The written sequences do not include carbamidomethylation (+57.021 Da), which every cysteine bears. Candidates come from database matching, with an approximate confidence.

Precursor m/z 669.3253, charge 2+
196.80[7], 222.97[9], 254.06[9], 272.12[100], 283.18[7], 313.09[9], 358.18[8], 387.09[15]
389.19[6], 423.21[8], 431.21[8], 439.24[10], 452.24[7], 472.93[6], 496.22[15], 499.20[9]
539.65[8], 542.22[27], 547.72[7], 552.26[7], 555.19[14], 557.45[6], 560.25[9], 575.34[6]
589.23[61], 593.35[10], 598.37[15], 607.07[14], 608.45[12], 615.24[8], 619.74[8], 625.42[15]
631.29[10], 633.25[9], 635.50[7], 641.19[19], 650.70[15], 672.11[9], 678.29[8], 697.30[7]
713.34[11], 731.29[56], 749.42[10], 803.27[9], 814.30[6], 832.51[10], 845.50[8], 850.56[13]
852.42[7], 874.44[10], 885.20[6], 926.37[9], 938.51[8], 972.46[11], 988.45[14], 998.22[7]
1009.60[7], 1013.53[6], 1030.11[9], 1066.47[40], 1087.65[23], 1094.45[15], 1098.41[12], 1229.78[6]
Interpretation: SYVNE(me)AATTDPR
Probability correct: 90%
Runners-up: none found
Modifications: methylation on E5
Matched intensity: 47%
Bond coverage: 9 of 11
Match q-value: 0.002
Order not fixed by the main ion series: S1-Y2, P11-R12
Fragment ions: a(2) at 222.97 | y(2)-H2O at 254.06 | y(2) at 272.12 | y(3) at 387.09 | y(5) at 589.23 | b(5) at 607.07 | b(6) at 678.29 | y(7)-H2O at 713.34 | y(7) at 731.29 | b(7) at 749.42 | b(8)-H2O at 832.51 | b(8) at 850.56 | y(8) at 874.44 | y(9) at 988.45 | b(10) at 1066.47 | y(10) at 1087.65

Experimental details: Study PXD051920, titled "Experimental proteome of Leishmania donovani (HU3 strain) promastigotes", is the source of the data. Species: Leishmania donovani. The sample: strain: HU3; material: promastigote cells; time: mid-logarithmic growth phase; medium: RPMI with 10% fetal bovine serum and hemin. Cleavage enzyme: trypsin. These spectra were measured on LTQ Orbitrap Velos. Low-resolution MS/MS; allow 0.5 m/z on fragment masses.